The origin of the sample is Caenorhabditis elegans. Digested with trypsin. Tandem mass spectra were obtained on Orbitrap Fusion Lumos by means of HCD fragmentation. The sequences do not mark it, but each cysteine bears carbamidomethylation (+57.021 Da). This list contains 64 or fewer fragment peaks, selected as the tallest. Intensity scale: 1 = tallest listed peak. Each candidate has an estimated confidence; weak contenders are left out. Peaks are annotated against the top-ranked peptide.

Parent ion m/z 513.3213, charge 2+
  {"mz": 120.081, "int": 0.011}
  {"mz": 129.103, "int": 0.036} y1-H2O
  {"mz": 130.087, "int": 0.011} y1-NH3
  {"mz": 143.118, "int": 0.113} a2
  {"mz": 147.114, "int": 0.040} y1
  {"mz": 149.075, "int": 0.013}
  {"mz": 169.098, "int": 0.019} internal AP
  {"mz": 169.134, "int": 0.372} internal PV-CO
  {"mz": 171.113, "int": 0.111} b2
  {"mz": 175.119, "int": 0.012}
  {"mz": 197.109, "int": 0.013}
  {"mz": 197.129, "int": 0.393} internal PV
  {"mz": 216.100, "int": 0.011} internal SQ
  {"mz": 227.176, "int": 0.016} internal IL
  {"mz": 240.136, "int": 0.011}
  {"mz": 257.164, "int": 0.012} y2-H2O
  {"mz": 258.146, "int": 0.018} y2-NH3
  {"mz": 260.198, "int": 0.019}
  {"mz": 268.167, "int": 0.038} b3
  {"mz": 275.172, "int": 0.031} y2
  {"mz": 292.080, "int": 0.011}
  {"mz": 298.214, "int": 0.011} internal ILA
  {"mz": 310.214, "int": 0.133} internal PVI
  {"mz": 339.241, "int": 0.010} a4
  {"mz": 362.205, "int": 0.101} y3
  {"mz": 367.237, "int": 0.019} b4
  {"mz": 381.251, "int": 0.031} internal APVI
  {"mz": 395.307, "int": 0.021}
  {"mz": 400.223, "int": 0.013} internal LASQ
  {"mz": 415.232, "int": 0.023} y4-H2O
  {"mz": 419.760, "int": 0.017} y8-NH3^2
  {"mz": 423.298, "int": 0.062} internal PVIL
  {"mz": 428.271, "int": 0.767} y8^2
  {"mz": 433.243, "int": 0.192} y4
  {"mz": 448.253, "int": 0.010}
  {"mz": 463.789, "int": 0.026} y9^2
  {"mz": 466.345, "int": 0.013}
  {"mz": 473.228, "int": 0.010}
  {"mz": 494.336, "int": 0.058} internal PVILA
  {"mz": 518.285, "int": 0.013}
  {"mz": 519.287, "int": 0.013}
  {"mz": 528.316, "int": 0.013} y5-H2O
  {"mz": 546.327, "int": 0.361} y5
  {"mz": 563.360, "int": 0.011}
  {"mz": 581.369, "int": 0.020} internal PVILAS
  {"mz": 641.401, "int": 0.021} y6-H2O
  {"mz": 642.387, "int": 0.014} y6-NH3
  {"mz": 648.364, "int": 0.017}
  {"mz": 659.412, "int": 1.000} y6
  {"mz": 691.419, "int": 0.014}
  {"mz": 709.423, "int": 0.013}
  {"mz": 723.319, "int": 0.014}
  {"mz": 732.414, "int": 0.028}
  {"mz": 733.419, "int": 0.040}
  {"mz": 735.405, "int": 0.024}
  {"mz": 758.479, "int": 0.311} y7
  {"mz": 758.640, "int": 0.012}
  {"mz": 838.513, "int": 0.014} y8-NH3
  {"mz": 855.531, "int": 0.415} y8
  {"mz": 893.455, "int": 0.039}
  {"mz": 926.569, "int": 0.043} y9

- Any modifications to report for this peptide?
  No.

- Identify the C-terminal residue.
  K = lysine.

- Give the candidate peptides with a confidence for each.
  1. VAPVILASQK 0.99

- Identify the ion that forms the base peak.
  m/z 659.412 represents y6, namely the last 6 residues (ILASQK), charge 1+.

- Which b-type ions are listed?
  b2, b3 and b4.

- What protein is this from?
  Probable electron transfer flavoprotein subunit alpha, mitochondrial (F27D4.1, Q93615), residues 93 to 102.

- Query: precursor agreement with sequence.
  Calculated m/z 513.3213 implies an error of 0.0 ppm.